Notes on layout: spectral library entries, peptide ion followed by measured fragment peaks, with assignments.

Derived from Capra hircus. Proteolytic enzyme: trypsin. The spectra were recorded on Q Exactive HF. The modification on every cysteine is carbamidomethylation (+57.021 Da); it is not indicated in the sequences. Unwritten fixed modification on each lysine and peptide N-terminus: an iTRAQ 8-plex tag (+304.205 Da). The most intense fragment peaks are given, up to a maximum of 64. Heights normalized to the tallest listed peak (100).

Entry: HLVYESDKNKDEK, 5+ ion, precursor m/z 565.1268
110.071: 91 [imm H]
136.076: 27 [imm Y]
139.087: 9
141.091: 11
141.103: 6
143.108: 8
145.100: 18
147.109: 26
149.117: 6
153.108: 29
157.097: 6
159.104: 8
163.111: 11
165.118: 7
185.166: 12 [int(LV-CO)]
201.182: 48
203.184: 29
205.190: 16
207.640: 18
213.160: 4 [int(LV)]
219.193: 32
221.138: 4
221.194: 17
221.638: 100 [b1++]
223.156: 4
223.201: 10
227.417: 3
235.145: 5
251.151: 4
263.139: 3 [int(VY)]
264.182: 11
265.118: 4 [int(YE-CO)]
278.180: 42 [b2++]
293.113: 4 [int(YE)]
305.208: 22 [intact tag]
313.717: 8
327.714: 8 [b3++]
332.207: 3
388.282: 3
409.247: 3 [b4++]
414.272: 22 [a1+]
441.267: 4
442.268: 89 [b1+]
451.316: 12 [y1+]
527.358: 2 [a2+]
555.350: 10 [b2+]
558.677: 5 [y6+++]
562.346: 6 [y2-H2O+]
580.356: 9 [y2+]
621.366: 5 [y5++]
626.033: 3 [y8+++]
654.417: 5 [b3+]
669.042: 3 [y9+++]
685.413: 4
695.387: 8 [y3+]
723.403: 13 [y10+++]
756.760: 3
786.444: 5
794.927: 2
932.496: 5
937.522: 3
975.503: 3
982.031: 4
1559.782: 3
Confidence: 99%

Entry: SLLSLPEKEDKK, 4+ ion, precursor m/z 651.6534
110.071: 27
136.076: 12
139.086: 23
141.092: 31
141.103: 7
143.107: 13
145.100: 36
147.109: 44
149.117: 20
153.108: 8
157.097: 17
159.104: 27
163.112: 26
165.118: 14
173.129: 20
175.119: 14
201.124: 19
201.182: 100
202.183: 7
203.184: 88
205.190: 53
219.192: 67
221.194: 59
223.201: 32
305.208: 35 [intact tag]
314.207: 7 [int(LLS)]
323.220: 10
353.224: 7
362.228: 9
374.230: 23
383.229: 7
392.240: 41 [b1+]
404.278: 7
418.294: 12
442.308: 14 [y2++]
451.314: 42 [y1+]
477.331: 14 [a2+]
487.312: 16 [b2-H2O+]
488.804: 10
505.325: 53 [b2+]
508.336: 7
509.297: 6
579.410: 11
596.025: 11 [y7+++]
618.409: 38 [b3+]
621.378: 8
679.372: 7
687.430: 44 [b4-H2O+]
705.439: 42 [b4+]
741.434: 15
767.131: 18
784.448: 10
792.448: 7
800.520: 15 [b5-H2O+]
818.521: 16 [b5+]
883.608: 8 [y2+]
893.543: 18 [y7++]
903.476: 9
997.587: 11
998.601: 14
1150.195: 6
1177.665: 6
1261.691: 6
1481.878: 12
Confidence: 99%

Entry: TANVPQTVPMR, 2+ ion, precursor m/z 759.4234
112.087: 4 [imm R-NH3]
141.092: 8
145.100: 7
147.110: 12
153.102: 5
163.111: 5
175.119: 30 [y1+]
201.106: 8
201.182: 18
203.184: 20
205.191: 7
219.191: 7
221.195: 7
226.119: 19 [int(PQ)]
227.424: 4
229.103: 7
287.136: 5
289.133: 6 [y2-NH3+]
305.209: 4
309.156: 21 [int(PQT-H2O)]
327.167: 21 [int(PQT)]
343.182: 4
362.223: 9
373.156: 6
382.209: 7 [int(ANVP)]
386.186: 38 [y3-NH3+]
388.245: 22
398.240: 4
403.212: 35 [y3+]
406.256: 14 [b1+]
408.226: 19
426.236: 13 [int(VPQT)]
459.283: 5 [b2-H2O+]
477.294: 12 [b2+]
502.280: 10 [y4+]
563.343: 6 [a3+]
573.327: 7 [b3-H2O+]
591.337: 56 [b3+]
603.326: 8 [y5+]
662.409: 14 [a4+]
690.404: 36 [b4+]
731.385: 5 [y6+]
750.416: 9 [p-H2O++]
784.410: 4
811.415: 10 [y7-NH3+]
828.440: 85 [y7+]
927.514: 15 [y8+]
937.500: 5
998.554: 4 [b7-H2O+]
1024.533: 5 [y9-NH3+]
1041.550: 20 [y9+]
1112.591: 38 [y10+]
1169.615: 18
1195.624: 4
1213.639: 100
1214.627: 11
1297.655: 4
1299.669: 5
1353.726: 6
1357.729: 6
1369.721: 5
1371.730: 17
1375.736: 16
1377.768: 4
Confidence: 99%

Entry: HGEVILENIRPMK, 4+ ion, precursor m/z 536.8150
102.055: 7 [imm E]
110.071: 100 [imm H]
139.087: 6
141.092: 10
143.110: 5
145.100: 11
147.109: 14
149.117: 6
153.108: 31
159.105: 6
163.112: 5
185.164: 6
187.071: 13 [int(GE)]
195.089: 4
199.181: 4
201.182: 20
203.184: 19
205.191: 9
207.640: 13
219.193: 10
221.137: 6
221.195: 10
221.638: 67 [b1++]
223.202: 5
229.120: 4
236.150: 9
244.093: 4 [int(EN)]
250.148: 49 [b2++]
286.140: 8 [int(GEV)]
300.672: 25
305.208: 12
305.665: 4 [b3-H2O++]
314.168: 6
314.670: 87 [b3++]
341.200: 4
350.207: 17
357.177: 5 [int(LEN)]
364.203: 26 [b4++]
414.272: 9 [a1+]
442.268: 16 [b1+]
451.314: 9 [y1+]
499.291: 9 [b2+]
531.822: 10 [y6++]
596.343: 16 [y7++]
600.335: 5 [a3+]
626.362: 4
628.331: 22 [b3+]
629.344: 4
652.885: 23 [y8++]
679.408: 14 [y3+]
709.427: 11 [y9++]
727.398: 12 [b4+]
758.435: 4
758.968: 4 [y10++]
818.487: 5 [y4-NH3+]
840.484: 4 [b5+]
872.473: 4
887.476: 6
1000.563: 12
1113.644: 9
1158.665: 4
1162.668: 4
1304.751: 4 [y8+]
1398.783: 4
Confidence: 99%